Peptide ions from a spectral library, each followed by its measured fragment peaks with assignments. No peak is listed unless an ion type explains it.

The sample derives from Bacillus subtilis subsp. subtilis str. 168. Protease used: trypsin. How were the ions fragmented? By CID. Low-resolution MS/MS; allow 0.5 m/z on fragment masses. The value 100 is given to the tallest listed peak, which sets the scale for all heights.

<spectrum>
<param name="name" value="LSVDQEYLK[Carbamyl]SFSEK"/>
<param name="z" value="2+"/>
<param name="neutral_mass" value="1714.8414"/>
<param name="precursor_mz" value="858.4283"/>
<moz>363.16 510.31 597.28 598.37 672.40 750.46 751.45 768.38 769.37 835.51 881.44 882.57 930.49 1027.46 1044.56 1045.63 1101.48 1102.61 1173.64 1174.78 1188.67 1301.65 1302.75 1416.79 1417.76</moz>
<ab>9.0 17.6 100.0 21.0 8.1 7.3 9.7 50.6 9.4 12.6 29.5 7.3 8.6 14.1 46.6 18.1 9.7 14.7 22.1 7.8 7.8 15.3 7.0 19.4 8.6</ab>
<ann>"y3" "y4" "y5" "y5 M+1" "b6" "y6-H2O" "y6-NH3" "y6" "y6 M+1" "b7" "y7" "y7 M+1" "b8-H2O" "y8-NH3" "y8" "y8 M+1" "b9-H2O" "b9-NH3" "y9" "y9 M+1" "b10-H2O" "y10" "y10 M+1" "y11" "y11 M+1"</ann>
</spectrum>
P(correct): 0.90

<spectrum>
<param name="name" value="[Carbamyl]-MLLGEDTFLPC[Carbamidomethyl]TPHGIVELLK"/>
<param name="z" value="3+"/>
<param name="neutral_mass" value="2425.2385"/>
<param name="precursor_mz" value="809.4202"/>
<moz>288.17 458.29 554.04 673.53 682.58 711.47 738.97 751.72 911.67 920.83 932.53 933.54 1004.89 1013.62 1063.55 1064.63</moz>
<ab>3.8 2.5 2.2 4.3 100.0 2.1 20.5 15.1 3.9 7.3 11.1 3.4 21.8 19.9 24.1 9.0</ab>
<ann>"b2" "b4" "y10++" "y12-H2O++" "y12++" "b12++" "y13++" "y20+++" "y16-H2O++" "y16++" "b8-H2O" "b8-H2O M+1" "y18-H2O++ or y18-NH3++" "y18++" "b9" "b9 M+1"</ann>
</spectrum>
P(correct): 0.85

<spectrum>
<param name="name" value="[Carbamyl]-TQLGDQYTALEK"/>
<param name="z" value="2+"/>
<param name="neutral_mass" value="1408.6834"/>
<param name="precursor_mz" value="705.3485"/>
<moz>255.10 273.06 276.23 371.22 386.21 389.26 460.31 558.27 561.31 633.38 696.11 724.40 849.39 932.40 950.51 967.47 1003.49 1021.58 1024.51 1116.69 1134.48 1137.67 1263.65</moz>
<ab>12.4 6.9 7.0 5.6 15.9 11.3 24.0 5.7 24.7 44.7 39.8 24.5 26.2 6.2 19.2 23.4 17.0 8.5 100.0 38.5 17.2 19.9 15.4</ab>
<ann>"b2-H2O" "b2" "y2" "y3-H2O" "b3" "y3" "y4" "b5" "y5" "y11++" "prec-H2O++" "y6" "b7" "b8-H2O" "b8" "y8" "b9-H2O" "b9" "y9" "b10-H2O" "b10" "y10" "b11"</ann>
</spectrum>
P(correct): 0.90